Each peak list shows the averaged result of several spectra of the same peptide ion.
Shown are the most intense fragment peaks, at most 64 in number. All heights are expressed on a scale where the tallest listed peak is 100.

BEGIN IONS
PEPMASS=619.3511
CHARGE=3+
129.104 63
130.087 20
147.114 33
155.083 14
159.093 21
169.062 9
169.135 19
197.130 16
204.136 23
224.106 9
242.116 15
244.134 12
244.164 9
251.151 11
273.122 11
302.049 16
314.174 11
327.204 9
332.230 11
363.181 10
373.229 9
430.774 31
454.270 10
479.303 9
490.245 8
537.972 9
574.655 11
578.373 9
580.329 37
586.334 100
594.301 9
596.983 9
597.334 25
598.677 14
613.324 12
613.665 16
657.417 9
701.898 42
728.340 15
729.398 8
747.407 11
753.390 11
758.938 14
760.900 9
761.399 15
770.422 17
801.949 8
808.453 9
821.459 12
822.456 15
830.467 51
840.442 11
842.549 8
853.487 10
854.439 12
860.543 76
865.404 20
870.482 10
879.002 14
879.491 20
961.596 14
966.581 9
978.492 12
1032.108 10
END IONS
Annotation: 129.104 [y1-H2O], 130.087 [y1-NH3], 147.114 [y1], 169.135 [a2], 197.130 [b2], 204.136 [y2], 224.106 [int. PGS-H2O], 242.116 [int. PGS], 332.230 [y3], 430.774 [y8++], 454.270 [b5], 479.303 [y4], 578.373 [y5], 586.334 [y17+++], 657.417 [int. PGKVFK], 701.898 [y13++], 801.949 [y15++], 821.459 [y16-H2O++], 830.467 [y16++], 860.543 [y8], 870.482 [y17-NH3++], 879.002 [y17++], 879.491 [y17++ iso1], 961.596 [y9]
Best match: VPGSIGQ[Methyl]NQTPGKVFKGK - very strong, 99%
Elemental formula: C83H138N24O24; Theoretical neutral mass: 1855.0316 Da; Explained intensity: 55%; Backbone bonds with an ion: 11 of 17; Protein: Large ribosomal subunit protein uL3 (rplC, P60438); Organism: Escherichia coli; Order not shown by the fragments: S4-I5, G6-Q9, P11-K13

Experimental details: Material from Escherichia coli was analysed. Acquired with HCD fragmentation.